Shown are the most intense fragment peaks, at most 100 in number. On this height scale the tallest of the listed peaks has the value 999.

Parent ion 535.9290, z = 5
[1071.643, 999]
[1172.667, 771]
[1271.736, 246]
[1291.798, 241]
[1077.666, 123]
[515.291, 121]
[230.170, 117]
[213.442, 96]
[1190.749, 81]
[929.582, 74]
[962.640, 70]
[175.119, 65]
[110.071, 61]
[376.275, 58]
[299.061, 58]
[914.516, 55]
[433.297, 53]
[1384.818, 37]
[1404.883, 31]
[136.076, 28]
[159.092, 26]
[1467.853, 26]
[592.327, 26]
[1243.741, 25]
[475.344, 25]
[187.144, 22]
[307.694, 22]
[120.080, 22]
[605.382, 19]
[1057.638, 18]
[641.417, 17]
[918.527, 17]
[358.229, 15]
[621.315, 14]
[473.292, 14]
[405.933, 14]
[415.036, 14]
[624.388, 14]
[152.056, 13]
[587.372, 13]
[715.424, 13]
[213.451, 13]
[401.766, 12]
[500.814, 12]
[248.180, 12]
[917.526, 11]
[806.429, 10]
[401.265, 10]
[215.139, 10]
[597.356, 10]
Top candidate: (tmt)-DK(tmt)VQAGDVITIDK(tmt)ATGK(tmt) [very high]
Elemental formula: C107[13C]16H211N25[15N]4O35 | Precursor error: +1.7 ppm | Bonds covered: 14 of 16 | Stretches of unproven order: D1-V3
Matched peaks:
187.144 → internal IT-CO
215.139 → internal IT
230.170 → intact tag
376.275 → y1+
401.265 → b3++
433.297 → y2+
473.292 → internal DK(tmt)
500.814 → b5++
587.372 → y4-H2O+
605.382 → y4+
929.582 → b4+
962.640 → y5+
1057.638 → b6+
1071.643 → b14++
1077.666 → y6+
1172.667 → b7+
1190.749 → y7+
1243.741 → a8+
1271.736 → b8+
1291.798 → y8+
1384.818 → b9+
1404.883 → y9+
1467.853 → b10-H2O+

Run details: Organism(s): Homo sapiens. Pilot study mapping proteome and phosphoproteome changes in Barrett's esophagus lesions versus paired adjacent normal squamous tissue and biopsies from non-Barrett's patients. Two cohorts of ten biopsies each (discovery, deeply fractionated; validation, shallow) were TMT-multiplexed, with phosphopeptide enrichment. Recorded for this sample: material: esophageal biopsy; multiplexed: Barrett's esophagus, paired adjacent normal and non-Barrett's control biopsies. The digestion used trypsin. The instrument in this experiment was Q Exactive HF-X. Multiply charged fragments may be listed at their singly charged m/z, since the data were charge-deconvoluted.